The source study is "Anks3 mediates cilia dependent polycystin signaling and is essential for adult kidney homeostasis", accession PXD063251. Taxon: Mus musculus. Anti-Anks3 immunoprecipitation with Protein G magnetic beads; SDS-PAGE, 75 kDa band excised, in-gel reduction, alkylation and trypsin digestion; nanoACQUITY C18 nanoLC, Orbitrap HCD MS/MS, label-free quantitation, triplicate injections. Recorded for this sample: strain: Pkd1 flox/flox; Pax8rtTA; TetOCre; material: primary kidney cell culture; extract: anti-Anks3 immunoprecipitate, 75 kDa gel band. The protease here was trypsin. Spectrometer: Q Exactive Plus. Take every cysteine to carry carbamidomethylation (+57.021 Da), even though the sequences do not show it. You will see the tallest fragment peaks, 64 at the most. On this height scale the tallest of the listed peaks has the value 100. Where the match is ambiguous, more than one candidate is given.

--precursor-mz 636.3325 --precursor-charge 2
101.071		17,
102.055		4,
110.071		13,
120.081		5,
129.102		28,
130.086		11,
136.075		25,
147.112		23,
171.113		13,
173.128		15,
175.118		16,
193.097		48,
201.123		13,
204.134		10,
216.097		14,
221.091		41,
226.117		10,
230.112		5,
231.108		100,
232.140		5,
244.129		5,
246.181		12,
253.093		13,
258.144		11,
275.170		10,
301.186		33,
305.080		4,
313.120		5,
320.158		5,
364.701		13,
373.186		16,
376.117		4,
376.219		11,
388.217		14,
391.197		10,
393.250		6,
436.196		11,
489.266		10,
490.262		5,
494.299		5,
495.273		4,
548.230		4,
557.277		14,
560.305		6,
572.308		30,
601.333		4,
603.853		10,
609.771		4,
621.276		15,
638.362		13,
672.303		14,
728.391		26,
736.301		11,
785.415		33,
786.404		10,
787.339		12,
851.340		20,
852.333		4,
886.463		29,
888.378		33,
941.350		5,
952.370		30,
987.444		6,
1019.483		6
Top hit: LGSQTGPAATSPGK
Certainty: 99%
PTMs: none; Precursor mass error: -1.0 ppm; Intensity explained: 30%; Bonds covered: 11 of 13; Protein: Rho GTPase-activating protein 22 (Arhgap22, Q8BL80); Order not fixed by the main ion series: L1-G2, P7-A8
Peak identities:
101.071		17 <imm. Q>,
102.055		4 <?>,
110.071		13 <?>,
120.081		5 <?>,
129.102		28 <y1-H2O>,
130.086		11 <y1-NH3>,
136.075		25 <?>,
147.112		23 <y1>,
171.113		13 <b2>,
173.128		15 <?>,
175.118		16 <?>,
193.097		48 <?>,
201.123		13 <?>,
204.134		10 <y2>,
216.097		14 <?>,
221.091		41 <?>,
226.117		10 <int GPA>,
230.112		5 <?>,
231.108		100 <?>,
232.140		5 <?>,
244.129		5 <int AAT>,
246.181		12 <?>,
253.093		13 <?>,
258.144		11 <b3>,
275.170		10 <?>,
301.186		33 <y3>,
305.080		4 <?>,
313.120		5 <?>,
320.158		5 <?>,
364.701		13 <y8 2+>,
373.186		16 <?>,
376.117		4 <?>,
376.219		11 <?>,
388.217		14 <y4>,
391.197		10 <?>,
393.250		6 <?>,
436.196		11 <?>,
489.266		10 <y5>,
490.262		5 <?>,
494.299		5 <?>,
495.273		4 <?>,
548.230		4 <?>,
557.277		14 <?>,
560.305		6 <y6>,
572.308		30 <?>,
601.333		4 <?>,
603.853		10 <?>,
609.771		4 <?>,
621.276		15 <?>,
638.362		13 <?>,
672.303		14 <?>,
728.391		26 <y8>,
736.301		11 <?>,
785.415		33 <y9>,
786.404		10 <?>,
787.339		12 <?>,
851.340		20 <?>,
852.333		4 <?>,
886.463		29 <y10>,
888.378		33 <?>,
941.350		5 <?>,
952.370		30 <?>,
987.444		6 <?>,
1019.483		6 <?>
Likely interfering peptide: GYVTDDGQGM(ox)GR, 2+, precursor 636.27. Ions: 175.12 is y1, 221.09 is b2, 232.14 is y2, 320.16 is b3, 436.20 is y4, 621.28 is y6, 736.30 is y7